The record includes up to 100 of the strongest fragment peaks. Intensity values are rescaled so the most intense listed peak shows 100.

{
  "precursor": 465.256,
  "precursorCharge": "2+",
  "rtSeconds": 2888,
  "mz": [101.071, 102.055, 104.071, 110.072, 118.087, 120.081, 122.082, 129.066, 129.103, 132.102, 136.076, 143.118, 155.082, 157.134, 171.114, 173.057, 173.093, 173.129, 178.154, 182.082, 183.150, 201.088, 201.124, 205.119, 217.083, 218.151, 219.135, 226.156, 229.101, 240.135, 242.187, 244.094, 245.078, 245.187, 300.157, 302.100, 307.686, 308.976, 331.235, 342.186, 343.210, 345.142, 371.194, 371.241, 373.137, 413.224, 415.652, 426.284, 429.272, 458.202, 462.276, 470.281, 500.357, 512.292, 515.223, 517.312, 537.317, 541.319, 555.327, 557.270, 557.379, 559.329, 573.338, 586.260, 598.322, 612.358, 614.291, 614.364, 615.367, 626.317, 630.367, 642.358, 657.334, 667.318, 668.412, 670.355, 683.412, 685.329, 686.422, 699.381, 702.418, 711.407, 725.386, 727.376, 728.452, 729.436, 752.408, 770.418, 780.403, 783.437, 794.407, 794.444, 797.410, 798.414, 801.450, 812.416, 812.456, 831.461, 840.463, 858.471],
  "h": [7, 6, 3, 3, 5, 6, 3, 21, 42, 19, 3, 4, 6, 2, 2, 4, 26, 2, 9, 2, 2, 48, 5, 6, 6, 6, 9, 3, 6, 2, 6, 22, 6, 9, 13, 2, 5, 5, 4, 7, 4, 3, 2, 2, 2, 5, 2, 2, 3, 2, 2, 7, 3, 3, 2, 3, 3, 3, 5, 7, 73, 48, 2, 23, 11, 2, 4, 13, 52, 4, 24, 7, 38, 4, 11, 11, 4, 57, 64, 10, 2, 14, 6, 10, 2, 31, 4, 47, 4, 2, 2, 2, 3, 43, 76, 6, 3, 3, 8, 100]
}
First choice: AGDEGRVLL
Reliability: 99%
Also possible: none
Modifications: none
Explained intensity: 54%
Cleavages seen: 8 of 8
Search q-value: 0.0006
Protein's organism: Homo sapiens
Residues whose order the peaks leave open: none
Fragment ions:
858.471,y8
801.450,y7
557.379,y5
686.422,y6
685.329,b7
770.418,a8
798.414,b8
657.334,a7
586.260,b6
244.094,b3
129.066,b2
132.102,y1
668.412,y6-18
245.187,y2
840.463,y8-18
101.071,a2
245.078,int(DE)
217.083,int(DE-28)
102.055,E immonium
667.318,b7-18
173.057,int(GD)
780.403,b8-18
500.357,y4
345.142,a4
783.437,y7-18
302.100,int(GDE)
426.284,int(GRVL)
458.202,int(DEGR)
373.137,b4

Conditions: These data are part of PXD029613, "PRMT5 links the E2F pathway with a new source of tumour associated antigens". The sample was sourced from Homo sapiens. Digestion: none; peptides measured without protease treatment. The experiment used Orbitrap Fusion Lumos as its mass spectrometer.